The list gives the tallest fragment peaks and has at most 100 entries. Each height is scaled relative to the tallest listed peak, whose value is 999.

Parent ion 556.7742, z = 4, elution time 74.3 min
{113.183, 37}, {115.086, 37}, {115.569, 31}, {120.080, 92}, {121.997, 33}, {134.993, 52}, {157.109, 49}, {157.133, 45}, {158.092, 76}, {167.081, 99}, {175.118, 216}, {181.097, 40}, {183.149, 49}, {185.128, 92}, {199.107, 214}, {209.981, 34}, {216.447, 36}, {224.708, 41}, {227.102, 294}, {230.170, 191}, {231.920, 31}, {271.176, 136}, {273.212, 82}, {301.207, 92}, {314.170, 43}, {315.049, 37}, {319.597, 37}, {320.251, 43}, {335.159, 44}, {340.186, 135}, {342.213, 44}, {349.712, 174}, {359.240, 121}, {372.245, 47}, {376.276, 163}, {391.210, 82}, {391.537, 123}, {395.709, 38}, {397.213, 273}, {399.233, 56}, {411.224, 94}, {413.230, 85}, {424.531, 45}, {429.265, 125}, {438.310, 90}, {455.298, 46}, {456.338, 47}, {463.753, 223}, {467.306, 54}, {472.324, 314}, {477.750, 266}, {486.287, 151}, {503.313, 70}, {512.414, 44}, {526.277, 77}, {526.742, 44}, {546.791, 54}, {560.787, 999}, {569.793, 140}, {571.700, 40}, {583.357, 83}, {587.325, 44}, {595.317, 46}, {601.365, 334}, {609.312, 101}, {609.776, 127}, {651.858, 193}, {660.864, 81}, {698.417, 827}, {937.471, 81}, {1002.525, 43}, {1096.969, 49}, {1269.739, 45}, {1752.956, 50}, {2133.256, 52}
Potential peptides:
1) (+229.16)-AAGGNS(+79.97)REPS(+79.97)PLPELALR - 99%
Elemental formula: C86[13C]4H153N26[15N]O34P2 | Monoisotopic mass: 2223.0653 Da | Cleavages seen: 10 of 17 | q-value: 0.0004 | Protein's organism: Homo sapiens | Residues the ladder does not order: N5-E8, P9-L12, A16-L17
Annotation:
157.11 → y1-H2O
158.09 → y1-NH3
175.12 → y1
230.17 → tag ion
271.18 → y2-NH3
273.21 → a1
301.21 → b1
314.17 → int ELA
340.19 → int LPE
342.21 → y3-NH3
349.71 → y6^2
359.24 → y3
372.25 → b2
411.22 → int PELA
413.23 → b7-H3PO4^2
429.27 → b3
455.30 → y4-NH3
472.32 → y4
477.75 → b8-H3PO4^2
486.29 → b4
526.28 → b9-H3PO4^2
526.74 → b8^2
583.36 → y5-H2O
601.37 → y5
609.78 → b10-H3PO4^2
698.42 → y6

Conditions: Taxonomy: Homo sapiens. Sample conditions: material: biliary tract cancer cells; strain: KKU-055; time: 30 min; extract: Fe(III)-IMAC phosphopeptide enrichment. The sample was digested using trypsin. These spectra were measured on Q Exactive.